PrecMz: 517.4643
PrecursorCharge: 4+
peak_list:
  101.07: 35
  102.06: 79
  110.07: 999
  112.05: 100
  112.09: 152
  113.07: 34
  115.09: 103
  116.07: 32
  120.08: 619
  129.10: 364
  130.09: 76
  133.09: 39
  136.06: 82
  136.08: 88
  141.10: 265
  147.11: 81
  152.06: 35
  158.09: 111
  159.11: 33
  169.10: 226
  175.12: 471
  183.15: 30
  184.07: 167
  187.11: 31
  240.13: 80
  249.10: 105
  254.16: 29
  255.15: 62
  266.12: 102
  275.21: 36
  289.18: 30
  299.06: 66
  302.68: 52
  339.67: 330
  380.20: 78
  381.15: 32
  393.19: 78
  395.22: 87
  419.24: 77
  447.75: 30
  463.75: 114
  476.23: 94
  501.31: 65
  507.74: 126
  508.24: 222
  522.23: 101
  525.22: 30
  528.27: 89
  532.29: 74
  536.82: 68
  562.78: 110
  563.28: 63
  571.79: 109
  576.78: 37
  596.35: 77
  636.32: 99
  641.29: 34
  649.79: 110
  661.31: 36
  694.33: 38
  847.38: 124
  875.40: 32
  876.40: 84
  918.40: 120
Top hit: HQDSDDFS(ph)EHTRPYPR
Conf.: 0.75
Alternative assignments: HQDS(ph)DDFSEHTRPYPR, 0.25
The peaks do not settle the modification site.
From protein: Uncharacterized protein (NCU16776, V5IM14)
Position in protein: 80-95
Taxon: Neurospora crassa
Fragment assignments for the leading candidate: imm(Q) 101.07, imm(E) 102.06, imm(H) 110.07, imm(R-NH3) 112.09, imm(F) 120.08, imm(Y) 136.08, y1-NH3 158.09, y1 175.12, b2-NH3 249.10, y2-H2O 254.16, y2-NH3 255.15, b2 266.12, b3 381.15, y6++ 395.22, y7++ 463.75, y8++ 528.27, y4 532.29, y9-H3PO4++ 562.78, y10-H3PO4++ 636.32

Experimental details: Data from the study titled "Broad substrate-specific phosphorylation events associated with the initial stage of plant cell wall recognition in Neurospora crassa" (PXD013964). The sample was sourced from Neurospora crassa. Experimental condition: strain: FGSC 2489; genotype: wild type; medium: Vogel's salts, pre-grown on 2% sucrose; treatment: D-galacturonic acid + L-rhamnose; dose: 1 mM each; time: 2 minute; extract: IMAC phosphopeptide enrichment. Digestion protease: trypsin. The experiment used Q Exactive as its mass spectrometer.